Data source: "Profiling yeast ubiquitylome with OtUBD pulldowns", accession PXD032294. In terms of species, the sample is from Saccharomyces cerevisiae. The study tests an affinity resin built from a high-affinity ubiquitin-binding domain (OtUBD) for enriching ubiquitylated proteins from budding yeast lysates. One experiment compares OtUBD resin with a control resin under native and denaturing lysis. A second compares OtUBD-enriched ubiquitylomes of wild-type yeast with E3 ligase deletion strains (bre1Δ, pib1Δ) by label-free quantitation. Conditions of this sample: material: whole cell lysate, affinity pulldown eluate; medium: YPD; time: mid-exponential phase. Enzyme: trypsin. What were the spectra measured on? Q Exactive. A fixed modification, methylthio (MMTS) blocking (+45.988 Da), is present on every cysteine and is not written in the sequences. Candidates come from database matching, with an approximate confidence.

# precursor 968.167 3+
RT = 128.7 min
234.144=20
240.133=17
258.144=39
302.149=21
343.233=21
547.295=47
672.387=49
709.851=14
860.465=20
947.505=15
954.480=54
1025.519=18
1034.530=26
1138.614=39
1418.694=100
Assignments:
y2 234.144
y6 672.387
y8 860.465
y9 947.505
y10 1034.530
y14 1418.694
y14++ 709.851
b3 258.144
b3-H2O 240.133
b12-H2O 1025.519
b13-H2O 1138.614
Peptide call: LGSLPASAGSTTLINTPSEASSSTPDLLSK
ID confidence: 60%
Runners-up: something else 40%